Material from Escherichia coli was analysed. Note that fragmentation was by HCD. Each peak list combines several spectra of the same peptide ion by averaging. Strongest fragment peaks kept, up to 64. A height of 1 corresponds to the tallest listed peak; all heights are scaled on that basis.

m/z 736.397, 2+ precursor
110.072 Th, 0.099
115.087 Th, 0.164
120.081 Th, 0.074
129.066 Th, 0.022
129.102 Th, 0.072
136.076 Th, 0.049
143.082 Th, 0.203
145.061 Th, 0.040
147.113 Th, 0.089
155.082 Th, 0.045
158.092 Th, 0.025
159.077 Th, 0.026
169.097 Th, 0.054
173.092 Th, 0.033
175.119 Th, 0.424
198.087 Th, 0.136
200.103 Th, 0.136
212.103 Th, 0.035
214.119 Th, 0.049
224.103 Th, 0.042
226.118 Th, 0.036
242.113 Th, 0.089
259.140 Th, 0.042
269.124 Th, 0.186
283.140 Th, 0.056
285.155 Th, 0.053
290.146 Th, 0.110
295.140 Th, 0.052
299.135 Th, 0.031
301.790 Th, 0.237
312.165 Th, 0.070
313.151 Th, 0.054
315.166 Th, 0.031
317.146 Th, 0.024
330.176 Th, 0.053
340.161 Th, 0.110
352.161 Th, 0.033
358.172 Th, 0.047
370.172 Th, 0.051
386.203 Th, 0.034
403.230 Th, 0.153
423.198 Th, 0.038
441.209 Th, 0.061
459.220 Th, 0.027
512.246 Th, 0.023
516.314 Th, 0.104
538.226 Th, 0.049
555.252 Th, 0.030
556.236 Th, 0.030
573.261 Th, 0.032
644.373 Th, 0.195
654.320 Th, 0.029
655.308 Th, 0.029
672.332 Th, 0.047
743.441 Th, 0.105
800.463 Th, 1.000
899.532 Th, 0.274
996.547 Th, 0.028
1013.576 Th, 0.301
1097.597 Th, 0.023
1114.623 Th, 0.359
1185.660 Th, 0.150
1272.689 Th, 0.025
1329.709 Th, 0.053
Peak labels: 115.087 a2; 129.066 internal-AG; 143.082 b2; 145.061 internal-GS; 155.082 internal-AT-18; 158.092 y1-17; 159.077 internal-SA; 173.092 internal-AT; 175.119 y1; 200.103 b3; 214.119 internal-NV; 269.124 b4-18; 285.155 internal-GVQ; 290.146 y2; 315.166 internal-TNV; 317.146 internal-GSAT; 330.176 a5; 340.161 b5-18; 358.172 b5; 386.203 y3-17; 403.230 y3; 441.209 b6-18; 459.220 b6; 516.314 y4; 555.252 b7-18; 556.236 b7-17; 573.261 b7; 644.373 y5; 654.320 b8-18; 655.308 b8-17; 672.332 b8; 743.441 y6; 800.463 y7; 899.532 y8; 996.547 y9-17; 1013.576 y9; 1097.597 y10-17; 1114.623 y10; 1185.660 y11; 1272.689 y12; 1329.709 y13
Leading candidate: AAGSATNVGVQILDR [99%]
PTMs: none
Formula: C61H106N20O22
Calculated mass: 1470.7791 Da
Protein match: Type-1 fimbrial protein, A chain (fimA, P04128)
Protein positions: 115-129